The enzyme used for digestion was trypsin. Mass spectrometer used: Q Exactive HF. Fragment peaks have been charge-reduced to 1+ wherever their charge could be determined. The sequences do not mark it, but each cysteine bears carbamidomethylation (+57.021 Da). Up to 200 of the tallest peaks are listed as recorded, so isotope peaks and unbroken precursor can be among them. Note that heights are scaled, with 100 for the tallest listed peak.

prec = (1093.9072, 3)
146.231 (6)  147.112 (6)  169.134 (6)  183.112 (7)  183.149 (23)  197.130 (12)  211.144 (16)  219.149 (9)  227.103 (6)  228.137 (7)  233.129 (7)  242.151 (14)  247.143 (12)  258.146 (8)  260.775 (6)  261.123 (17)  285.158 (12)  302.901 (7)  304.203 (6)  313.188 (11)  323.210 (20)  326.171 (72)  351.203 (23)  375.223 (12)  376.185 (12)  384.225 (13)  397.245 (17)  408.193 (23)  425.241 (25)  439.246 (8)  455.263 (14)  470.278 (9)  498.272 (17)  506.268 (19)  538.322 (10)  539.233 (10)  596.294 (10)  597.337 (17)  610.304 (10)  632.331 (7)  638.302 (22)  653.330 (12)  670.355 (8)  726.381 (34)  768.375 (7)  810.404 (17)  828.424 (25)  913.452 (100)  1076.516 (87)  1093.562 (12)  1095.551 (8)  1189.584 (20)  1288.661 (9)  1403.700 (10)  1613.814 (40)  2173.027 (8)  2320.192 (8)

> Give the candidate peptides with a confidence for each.
AAVAAAQSGTPGPVFVELPLDVLYPYFMVEK (very high)

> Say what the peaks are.
147.11 y1, 375.22 y3, 506.27 y4, 653.33 y5, 913.45 y7, 1076.52 y8, 1189.58 y9, 1288.66 y10, 1403.70 y11, 1613.81 y13, 242.15 b3, 313.19 b4, 384.23 b5, 455.26 b6, 670.36 b8, 828.42 b10, 258.15 y2-H2O, 810.40 b10-H2O, 169.13 internal PV-CO, 183.15 internal LP-CO, 197.13 internal PV, 211.14 internal LP, 219.15 internal VF-CO, 233.13 internal YP-CO, 247.14 internal VF, 261.12 internal YP, 326.17 internal PLD, 351.20 internal PGPV, 376.19 internal FVE, 408.19 internal PYF, 425.24 internal PLDV, 498.27 internal PGPVF, 538.32 internal PLDVL, 539.23 internal PYFM, 597.34 internal PGPVFV, 638.30 internal PYFMV